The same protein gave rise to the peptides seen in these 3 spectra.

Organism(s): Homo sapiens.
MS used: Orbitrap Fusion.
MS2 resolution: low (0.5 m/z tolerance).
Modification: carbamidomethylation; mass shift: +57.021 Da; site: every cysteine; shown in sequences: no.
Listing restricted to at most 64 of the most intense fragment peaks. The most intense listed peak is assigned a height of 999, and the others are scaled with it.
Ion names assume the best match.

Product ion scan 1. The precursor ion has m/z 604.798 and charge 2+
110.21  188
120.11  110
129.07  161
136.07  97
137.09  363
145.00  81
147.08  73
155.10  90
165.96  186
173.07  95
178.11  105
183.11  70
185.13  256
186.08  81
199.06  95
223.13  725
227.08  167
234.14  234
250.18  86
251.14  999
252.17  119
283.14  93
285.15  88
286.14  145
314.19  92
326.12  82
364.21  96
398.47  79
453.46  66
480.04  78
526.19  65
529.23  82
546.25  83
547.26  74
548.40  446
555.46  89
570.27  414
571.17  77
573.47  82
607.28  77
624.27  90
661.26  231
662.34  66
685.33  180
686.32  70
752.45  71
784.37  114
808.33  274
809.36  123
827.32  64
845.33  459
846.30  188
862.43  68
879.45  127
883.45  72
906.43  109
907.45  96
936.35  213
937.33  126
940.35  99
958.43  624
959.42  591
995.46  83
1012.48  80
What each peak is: 110.21 is imm(H), 120.11 is imm(F), 185.13 is y1, 223.13 is a2, 251.14 is b2, 286.14 is y2, 364.21 is b3, 548.40 is y8++, 570.27 is y4, 571.17 is y4 M+1, 685.33 is y5, 686.32 is y5 M+1, 827.32 is y6-H2O, 845.33 is y6, 846.30 is y6 M+1, 958.43 is y7
Peptide matches:
* LHICDHFTR(+10.01): 0.99

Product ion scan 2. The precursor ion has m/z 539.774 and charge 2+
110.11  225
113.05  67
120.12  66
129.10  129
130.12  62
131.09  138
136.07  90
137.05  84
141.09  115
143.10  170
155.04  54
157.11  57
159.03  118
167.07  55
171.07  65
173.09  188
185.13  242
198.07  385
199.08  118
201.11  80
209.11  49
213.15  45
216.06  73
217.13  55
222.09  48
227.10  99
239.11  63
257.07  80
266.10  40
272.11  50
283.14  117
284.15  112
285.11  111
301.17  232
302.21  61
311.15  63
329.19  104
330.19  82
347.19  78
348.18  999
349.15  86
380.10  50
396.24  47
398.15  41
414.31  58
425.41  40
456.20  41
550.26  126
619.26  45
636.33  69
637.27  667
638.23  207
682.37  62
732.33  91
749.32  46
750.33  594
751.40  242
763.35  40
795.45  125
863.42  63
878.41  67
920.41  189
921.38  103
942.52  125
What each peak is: 131.09 is a2, 136.07 is imm(Y), 141.09 is b2-H2O, 159.03 is b2, 167.07 is y1-H2O, 185.13 is y1, 198.07 is b3-H2O, 216.06 is b3, 301.17 is a4, 311.15 is b4-H2O, 329.19 is b4, 348.18 is y2, 414.31 is a5, 550.26 is y4, 619.26 is y5-H2O, 637.27 is y5, 638.23 is y5 M+1, 732.33 is y6-H2O, 750.33 is y6, 751.40 is y6 M+1, 863.42 is y7, 920.41 is y8, 921.38 is y8 M+1
Peptide matches:
* GTGLLSSDYR(+10.01): 0.99

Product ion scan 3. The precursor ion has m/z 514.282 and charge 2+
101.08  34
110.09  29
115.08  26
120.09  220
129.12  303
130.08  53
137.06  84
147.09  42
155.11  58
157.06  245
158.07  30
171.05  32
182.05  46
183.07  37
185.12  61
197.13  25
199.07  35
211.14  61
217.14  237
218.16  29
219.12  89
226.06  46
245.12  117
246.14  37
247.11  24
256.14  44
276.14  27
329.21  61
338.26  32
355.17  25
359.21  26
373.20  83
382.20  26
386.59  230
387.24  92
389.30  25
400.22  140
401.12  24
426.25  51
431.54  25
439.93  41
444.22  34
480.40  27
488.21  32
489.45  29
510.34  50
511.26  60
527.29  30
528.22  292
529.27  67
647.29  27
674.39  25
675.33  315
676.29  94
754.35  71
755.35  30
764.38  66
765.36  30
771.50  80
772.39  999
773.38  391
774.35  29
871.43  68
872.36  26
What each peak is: 120.09 is imm(F), 129.12 is a2, 157.06 is b2, 185.12 is y1, 256.14 is b3, 329.21 is y3, 382.20 is y4-H2O, 386.59 is y7++, 400.22 is y4, 401.12 is y4 M+1, 510.34 is y5-H2O, 511.26 is y5-NH3, 528.22 is y5, 529.27 is y5 M+1, 675.33 is y6, 676.29 is y6 M+1, 754.35 is y7-H2O, 772.39 is y7, 773.38 is y7 M+1, 871.43 is y8, 872.36 is y8 M+1
Peptide matches:
* GVVPFQAGSR(+10.01): 0.99

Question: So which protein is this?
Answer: Zinc finger CCCH-type antiviral protein 1 (ZC3HAV1, Q7Z2W4).

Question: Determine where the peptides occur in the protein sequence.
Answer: LHICDHFTR (171-179), GTGLLSSDYR (402-411), GVVPFQAGSR (648-657).

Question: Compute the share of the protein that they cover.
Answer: The peptides include 29 of the 902 residues of the protein (3%).